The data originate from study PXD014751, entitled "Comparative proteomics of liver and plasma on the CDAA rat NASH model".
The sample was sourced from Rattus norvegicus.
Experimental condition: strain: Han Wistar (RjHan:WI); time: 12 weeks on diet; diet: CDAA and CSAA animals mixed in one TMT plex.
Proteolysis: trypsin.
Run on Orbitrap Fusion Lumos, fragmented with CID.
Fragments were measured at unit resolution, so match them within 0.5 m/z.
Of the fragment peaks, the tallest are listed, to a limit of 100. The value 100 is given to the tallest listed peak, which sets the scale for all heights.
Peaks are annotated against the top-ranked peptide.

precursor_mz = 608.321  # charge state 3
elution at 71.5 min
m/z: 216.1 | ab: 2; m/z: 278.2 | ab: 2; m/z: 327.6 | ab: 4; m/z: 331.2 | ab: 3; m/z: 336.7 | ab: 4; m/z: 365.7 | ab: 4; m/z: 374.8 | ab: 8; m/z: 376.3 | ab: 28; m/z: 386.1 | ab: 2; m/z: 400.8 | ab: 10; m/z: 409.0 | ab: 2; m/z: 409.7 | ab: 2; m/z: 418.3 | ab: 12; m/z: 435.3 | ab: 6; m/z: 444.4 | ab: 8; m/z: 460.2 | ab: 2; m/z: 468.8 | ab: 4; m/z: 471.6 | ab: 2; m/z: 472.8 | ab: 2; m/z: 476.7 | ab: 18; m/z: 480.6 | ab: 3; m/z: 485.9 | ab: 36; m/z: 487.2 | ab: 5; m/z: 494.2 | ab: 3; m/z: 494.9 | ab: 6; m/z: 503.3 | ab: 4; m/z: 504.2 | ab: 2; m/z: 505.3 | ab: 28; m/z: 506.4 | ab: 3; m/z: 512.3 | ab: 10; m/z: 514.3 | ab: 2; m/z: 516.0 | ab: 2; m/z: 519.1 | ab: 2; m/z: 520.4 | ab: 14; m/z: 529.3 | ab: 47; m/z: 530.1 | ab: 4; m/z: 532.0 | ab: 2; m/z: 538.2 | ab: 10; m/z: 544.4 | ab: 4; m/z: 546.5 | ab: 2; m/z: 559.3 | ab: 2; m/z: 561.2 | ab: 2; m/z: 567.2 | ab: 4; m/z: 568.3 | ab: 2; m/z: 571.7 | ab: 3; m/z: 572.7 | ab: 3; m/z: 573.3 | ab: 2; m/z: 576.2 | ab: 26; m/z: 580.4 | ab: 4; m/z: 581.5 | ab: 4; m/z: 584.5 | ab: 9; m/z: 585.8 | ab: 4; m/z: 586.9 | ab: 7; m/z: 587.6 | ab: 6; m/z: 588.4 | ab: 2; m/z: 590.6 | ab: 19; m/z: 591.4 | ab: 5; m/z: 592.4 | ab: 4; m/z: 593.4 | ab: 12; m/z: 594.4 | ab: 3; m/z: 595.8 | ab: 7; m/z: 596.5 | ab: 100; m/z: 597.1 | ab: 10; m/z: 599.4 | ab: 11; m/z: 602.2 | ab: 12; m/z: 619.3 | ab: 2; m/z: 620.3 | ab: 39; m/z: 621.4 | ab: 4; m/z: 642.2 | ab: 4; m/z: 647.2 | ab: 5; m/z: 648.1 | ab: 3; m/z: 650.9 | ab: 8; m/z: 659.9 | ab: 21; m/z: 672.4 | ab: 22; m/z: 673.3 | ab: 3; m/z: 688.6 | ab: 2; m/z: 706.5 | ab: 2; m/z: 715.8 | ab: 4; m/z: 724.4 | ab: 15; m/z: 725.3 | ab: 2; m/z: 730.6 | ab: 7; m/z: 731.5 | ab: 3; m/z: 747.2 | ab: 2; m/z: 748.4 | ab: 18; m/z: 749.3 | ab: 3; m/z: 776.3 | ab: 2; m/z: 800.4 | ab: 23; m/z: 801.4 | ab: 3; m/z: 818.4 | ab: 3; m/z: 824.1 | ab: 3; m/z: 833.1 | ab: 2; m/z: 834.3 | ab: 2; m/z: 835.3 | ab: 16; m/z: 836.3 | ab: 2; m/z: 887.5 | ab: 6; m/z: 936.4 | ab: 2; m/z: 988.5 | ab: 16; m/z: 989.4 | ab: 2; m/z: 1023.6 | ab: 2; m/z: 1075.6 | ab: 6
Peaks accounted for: {"529.3": "b8-H2O++", "620.3": "y3", "485.9": "b7-H2O++", "376.3": "y1", "505.3": "y2", "576.2": "y8++", "800.4": "b5", "672.4": "b4", "659.9": "b10++", "748.4": "y4", "835.3": "y5", "988.5": "b7", "724.4": "b11++ or y11-H2O++", "418.3": "y5++", "593.4": "b9-H2O++", "512.3": "y7++", "400.8": "b5++", "538.2": "b8++", "374.8": "y4++", "1075.6": "b8", "887.5": "b6", "487.2": "y2-H2O", "468.8": "y6++", "621.4": "y3 M+1", "801.4": "b5 M+1", "818.4": "y5-NH3", "506.4": "y2 M+1", "749.3": "y4 M+1", "673.3": "b4 M+1", "989.4": "b7 M+1", "936.4": "y6", "836.3": "y5 M+1", "573.3": "b3"}
Plausible peptides:
  [TMT6plex]-QQSVQSTSQDEK[TMT6plex] 99%
Mods: a TMT 6/10/11-plex tag on the N-terminus and a TMT 6/10/11-plex tag on K12
Molecular formula: C69[13C]8H129N19[15N]2O29
Explained intensity: 53%
Protein match: WASH complex subunit 4 (Washc4, A0ABK0LHS6)
Protein positions: 1090-1101
Neutral mass: 1821.941 Da